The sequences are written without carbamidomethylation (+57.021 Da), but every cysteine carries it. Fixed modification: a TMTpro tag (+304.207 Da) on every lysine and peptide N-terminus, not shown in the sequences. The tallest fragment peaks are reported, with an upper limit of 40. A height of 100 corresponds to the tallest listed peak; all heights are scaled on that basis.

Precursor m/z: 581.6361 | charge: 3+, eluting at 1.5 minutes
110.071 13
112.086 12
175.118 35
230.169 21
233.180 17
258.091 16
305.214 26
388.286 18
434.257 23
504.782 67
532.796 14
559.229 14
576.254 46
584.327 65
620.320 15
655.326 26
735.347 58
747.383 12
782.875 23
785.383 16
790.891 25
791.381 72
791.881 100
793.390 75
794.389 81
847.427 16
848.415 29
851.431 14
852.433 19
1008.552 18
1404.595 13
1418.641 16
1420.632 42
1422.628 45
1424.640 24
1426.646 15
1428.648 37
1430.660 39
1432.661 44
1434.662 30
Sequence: EGEDKPCSGR (secure, 99%)
Precursor error: -2.8 ppm
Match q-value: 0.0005
From protein: Integrin beta-4 (ITGB4, P16144)
Taxon: Homo sapiens
Peaks accounted for:
immonium R-NH3: 112.086
y(1): 175.118
cleaved tag: 305.214
b(1): 434.257
y(6)^2: 504.782
y(5)-NH3: 559.229
y(5): 576.254
b(5)^2: 584.327
b(3): 620.320
y(9)^2: 655.326
b(4): 735.347
b(8)-H2O^2: 747.383
y(6): 1008.552

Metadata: organism=Homo sapiens. Post-mortem spinal cord tissue from C9orf72 ALS patients treated with the antisense oligonucleotide BIIB078, untreated C9orf72 ALS cases and controls was profiled by global proteomics to assess target engagement and proteome changes. Samples were TMT-multiplexed in two batches, each fractionated offline by high-pH reversed-phase chromatography. Experimental condition: run type: fraction series; material: spinal cord tissue; extract: high-pH reversed-phase peptide fraction; fraction: 49. enzyme=trypsin. Tandem mass spectra were obtained on Orbitrap Astral by means of HCD fragmentation.